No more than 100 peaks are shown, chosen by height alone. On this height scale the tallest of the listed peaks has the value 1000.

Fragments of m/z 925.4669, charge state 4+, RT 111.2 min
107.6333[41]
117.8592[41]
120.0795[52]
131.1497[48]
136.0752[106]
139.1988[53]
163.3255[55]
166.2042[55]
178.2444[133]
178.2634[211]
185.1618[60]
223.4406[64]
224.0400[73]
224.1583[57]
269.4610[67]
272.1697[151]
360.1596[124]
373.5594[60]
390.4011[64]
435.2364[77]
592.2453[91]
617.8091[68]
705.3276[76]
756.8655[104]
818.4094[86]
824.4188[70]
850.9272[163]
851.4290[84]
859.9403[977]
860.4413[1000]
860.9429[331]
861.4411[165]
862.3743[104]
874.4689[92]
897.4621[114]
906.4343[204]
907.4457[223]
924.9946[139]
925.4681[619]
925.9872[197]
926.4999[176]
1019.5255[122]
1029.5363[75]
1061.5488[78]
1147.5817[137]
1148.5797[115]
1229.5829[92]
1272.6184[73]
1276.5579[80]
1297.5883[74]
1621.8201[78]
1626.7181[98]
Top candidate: IPGFTFQDLQSNYDLGLAPPLQDFYTVLSSSHK, probability 0.60; else anything else, probability 0.40
Observed mass: 3697.838 Da
Fragment ions: 1621.8201 y_14, 859.9403 y_15 2+, 906.4343 b_8, 1019.5255 b_9, 1147.5817 b_10, 850.9272 y_15-H2O 2+, 925.4681 prec 4+, 120.0795 F immonium, 136.0752 Y immonium, 851.4290 y_15-H2O 2+ isotope, 860.4413 y_15 2+ isotope, 860.9429 y_15 2+ 2nd isotope, 861.4411 y_15 2+ 3rd isotope, 907.4457 b_8 isotope, 1148.5797 b_10 isotope

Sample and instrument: Conditions of this sample: organism: Saccharomyces cerevisiae. Peptides were produced with trypsin as the protease. MS2 fragmentation method: HCD.